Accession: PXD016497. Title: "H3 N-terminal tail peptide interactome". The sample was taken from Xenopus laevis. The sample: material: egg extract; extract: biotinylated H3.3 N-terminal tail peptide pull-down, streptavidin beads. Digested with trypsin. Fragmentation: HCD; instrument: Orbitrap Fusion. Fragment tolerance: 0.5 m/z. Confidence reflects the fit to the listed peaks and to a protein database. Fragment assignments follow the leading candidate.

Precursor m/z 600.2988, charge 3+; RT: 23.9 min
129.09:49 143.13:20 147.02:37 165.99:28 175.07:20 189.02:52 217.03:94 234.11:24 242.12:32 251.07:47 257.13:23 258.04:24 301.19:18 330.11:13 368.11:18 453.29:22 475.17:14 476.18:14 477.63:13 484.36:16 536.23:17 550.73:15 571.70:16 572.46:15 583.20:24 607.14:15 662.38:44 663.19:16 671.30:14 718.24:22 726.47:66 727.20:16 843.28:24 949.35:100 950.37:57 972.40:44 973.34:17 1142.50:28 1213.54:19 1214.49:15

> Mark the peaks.
y1+ +K 147.02
y4+ +TVE 476.18
y7+ +TEH 843.28
y8+ +E 972.40
y10+ +GI 1142.50
y10++ 571.70
y11+ +A 1213.54
y11++ 607.14
y12++ +Q 671.30
b2+ +SE 217.03
b3+ +I 330.11
b12++ 662.38
y1-H2O+ 129.09
y2-H2O+ 258.04
y8-H2O++ 477.63
y13-H2O++ 726.47
a2+ 189.02
y8+ isotope 973.34
y11+ isotope 1214.49

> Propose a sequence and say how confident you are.
SEIQQAGIETEHTVEK
Conf.: confident
Other contenders: n/a

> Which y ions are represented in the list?
y1, y4, y7, y8, y10, y11 and y12.